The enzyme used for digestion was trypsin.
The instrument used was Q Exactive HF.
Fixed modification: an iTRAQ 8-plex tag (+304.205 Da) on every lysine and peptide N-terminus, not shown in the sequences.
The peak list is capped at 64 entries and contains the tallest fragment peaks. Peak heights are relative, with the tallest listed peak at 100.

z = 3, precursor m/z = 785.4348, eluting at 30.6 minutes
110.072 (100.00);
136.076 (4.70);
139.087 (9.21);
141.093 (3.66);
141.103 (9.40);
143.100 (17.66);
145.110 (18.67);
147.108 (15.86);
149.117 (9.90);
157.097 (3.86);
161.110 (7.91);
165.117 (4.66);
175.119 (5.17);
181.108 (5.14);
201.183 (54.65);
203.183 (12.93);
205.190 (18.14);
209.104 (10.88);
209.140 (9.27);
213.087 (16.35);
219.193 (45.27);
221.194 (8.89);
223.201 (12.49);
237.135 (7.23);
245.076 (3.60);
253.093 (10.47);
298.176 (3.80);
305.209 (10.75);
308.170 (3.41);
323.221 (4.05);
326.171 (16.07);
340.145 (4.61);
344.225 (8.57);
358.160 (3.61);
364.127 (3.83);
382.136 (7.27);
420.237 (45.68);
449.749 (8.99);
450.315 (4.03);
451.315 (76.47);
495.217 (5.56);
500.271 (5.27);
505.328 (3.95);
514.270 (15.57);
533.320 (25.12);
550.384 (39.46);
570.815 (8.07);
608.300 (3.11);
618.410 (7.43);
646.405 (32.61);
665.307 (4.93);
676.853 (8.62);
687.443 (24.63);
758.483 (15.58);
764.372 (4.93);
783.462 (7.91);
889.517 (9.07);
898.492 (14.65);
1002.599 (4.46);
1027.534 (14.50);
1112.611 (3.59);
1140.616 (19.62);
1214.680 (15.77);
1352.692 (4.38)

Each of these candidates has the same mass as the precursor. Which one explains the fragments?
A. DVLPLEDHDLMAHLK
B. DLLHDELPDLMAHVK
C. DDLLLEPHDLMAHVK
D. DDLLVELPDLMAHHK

Selected: B, DLLHDELPDLMAHVK. Matches (b and y ions) = 2 for A, 20 for B, 10 for C and 2 for D.

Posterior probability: 99%
Interpreted peaks:
- 110.072: Imm-H
- 181.108: internal AH-CO
- 209.104: internal AH
- 209.140: internal HV-CO
- 213.087: internal PD
- 237.135: internal HV
- 245.076: internal DE
- 253.093: internal HD
- 305.209: whole tag
- 308.170: internal AHV
- 326.171: internal LPD
- 340.145: internal MAH
- 344.225: y3^2+
- 358.160: internal DEL
- 382.136: internal HDE
- 420.237: b1
- 449.749: b5^2+
- 451.315: y1
- 495.217: internal LHDE
- 505.328: a2
- 514.270: b6^2+
- 533.320: b2
- 550.384: y2
- 570.815: b7^2+
- 618.410: a3
- 646.405: b3
- 665.307: internal PDLMAH
- 676.853: b9^2+
- 687.443: y3
- 758.483: y4
- 783.462: b4
- 889.517: y5
- 898.492: b5
- 1002.599: y6
- 1027.534: b6
- 1140.616: b7
- 1214.680: y8
- 1352.692: b9